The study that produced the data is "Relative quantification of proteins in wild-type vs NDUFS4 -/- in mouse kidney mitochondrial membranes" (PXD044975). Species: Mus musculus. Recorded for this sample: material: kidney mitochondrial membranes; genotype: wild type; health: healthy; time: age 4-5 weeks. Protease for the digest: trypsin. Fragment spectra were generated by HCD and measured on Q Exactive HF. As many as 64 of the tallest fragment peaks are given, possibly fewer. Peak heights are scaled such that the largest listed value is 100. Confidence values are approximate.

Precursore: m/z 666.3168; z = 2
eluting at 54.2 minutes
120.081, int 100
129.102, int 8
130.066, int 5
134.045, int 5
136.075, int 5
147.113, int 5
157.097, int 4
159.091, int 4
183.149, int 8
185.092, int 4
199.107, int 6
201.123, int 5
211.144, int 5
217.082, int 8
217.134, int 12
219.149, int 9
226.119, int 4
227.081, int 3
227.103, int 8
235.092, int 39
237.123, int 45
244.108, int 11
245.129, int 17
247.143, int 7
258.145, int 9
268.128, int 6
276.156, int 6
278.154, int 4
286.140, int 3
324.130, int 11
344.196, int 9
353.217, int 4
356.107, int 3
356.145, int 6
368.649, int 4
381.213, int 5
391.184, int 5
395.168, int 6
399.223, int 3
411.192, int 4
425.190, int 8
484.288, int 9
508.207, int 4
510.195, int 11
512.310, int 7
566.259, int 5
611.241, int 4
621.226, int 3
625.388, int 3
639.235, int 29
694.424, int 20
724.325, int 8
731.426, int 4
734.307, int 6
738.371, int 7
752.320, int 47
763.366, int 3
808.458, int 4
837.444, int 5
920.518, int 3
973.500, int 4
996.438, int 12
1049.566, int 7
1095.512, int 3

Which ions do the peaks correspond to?
mz,ion
120.08,immonium F
183.15,internal-IP-CO
211.14,internal-IP
217.13,internal-PF-CO
219.15,internal-FV-CO
237.12,y2
245.13,internal-PF
247.14,internal-FV
324.13,b3
344.20,internal-PFV
395.17,b4
425.19,b8 2+
510.20,b5
611.24,a6
621.23,b6-H2O
639.24,b6
724.33,a7
734.31,b7-H2O
752.32,b7
996.44,b9
1095.51,b10

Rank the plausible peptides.
#1 ADHADEIPFVFA (prob. 99%)